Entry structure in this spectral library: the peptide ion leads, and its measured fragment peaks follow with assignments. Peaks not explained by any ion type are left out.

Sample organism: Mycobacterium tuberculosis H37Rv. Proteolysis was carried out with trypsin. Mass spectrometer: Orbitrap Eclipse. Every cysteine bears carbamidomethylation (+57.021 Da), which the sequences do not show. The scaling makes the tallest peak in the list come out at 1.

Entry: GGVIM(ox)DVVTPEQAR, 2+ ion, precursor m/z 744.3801
- 175.119|0.30 (y1)
- 214.118|0.33 (b3)
- 600.311|0.90 (y5)
- 701.359|0.86 (y6)
- 800.427|1.00 (y7)
- 899.494|0.33 (y8)
- 1014.524|0.66 (y9)
- 1097.563|0.33 (y10-CH4SO)
- 1161.552|0.46 (y10)
P(correct): 99%

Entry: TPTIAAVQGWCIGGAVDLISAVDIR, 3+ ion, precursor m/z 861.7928
- 159.092|0.23 (imm(W))
- 288.203|1.00 (y2)
- 555.320|0.35 (b6)
- 573.339|0.28 (y5)
- 636.370|0.19 (b7-H2O)
- 654.380|0.35 (b7)
- 660.370|0.91 (y6)
- 773.453|0.71 (y7)
- 782.452|0.24 (b8)
- 886.533|0.42 (y8)
- 1001.565|0.95 (y9)
- 1025.551|0.26 (b10)
- 1100.625|0.54 (y10)
- 1185.575|0.23 (b11)
- 1228.703|0.21 (y12)
- 1285.710|0.85 (y13)
P(correct): 98%

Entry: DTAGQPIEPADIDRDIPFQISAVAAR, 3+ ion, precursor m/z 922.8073
- 129.066|0.03 (AG internal)
- 175.119|0.03 (y1)
- 183.149|0.05 (PI-CO internal)
- 186.087|0.03 (GQ internal)
- 189.087|0.03 (a2)
- 199.071|0.10 (b2-H2O)
- 211.144|0.03 (PI internal)
- 217.082|0.04 (b2)
- 257.125|0.08 (AGQ internal)
- 270.109|0.17 (b3-H2O)
- 288.119|0.03 (b3)
- 340.188|0.04 (PIE internal)
- 345.142|0.07 (b4)
- 455.190|0.04 (b5-H2O)
- 473.202|0.07 (b5)
- 574.328|0.03 (y6)
- 687.420|0.03 (y7)
- 722.407|0.09 (y13^2)
- 815.475|0.03 (y8)
- 836.463|0.09 (y15^2)
- 978.023|0.38 (y18^2)
- 1042.544|0.15 (y19^2)
- 1059.595|0.09 (y10)
- 1099.088|0.07 (y20^2)
- 1139.109|0.04 (y21-NH3^2)
- 1147.613|1.00 (y21^2)
- 1172.676|0.04 (y11)
- 1203.122|0.03 (y22-NH3^2)
- 1240.152|0.05 (y23^2)
P(correct): 99%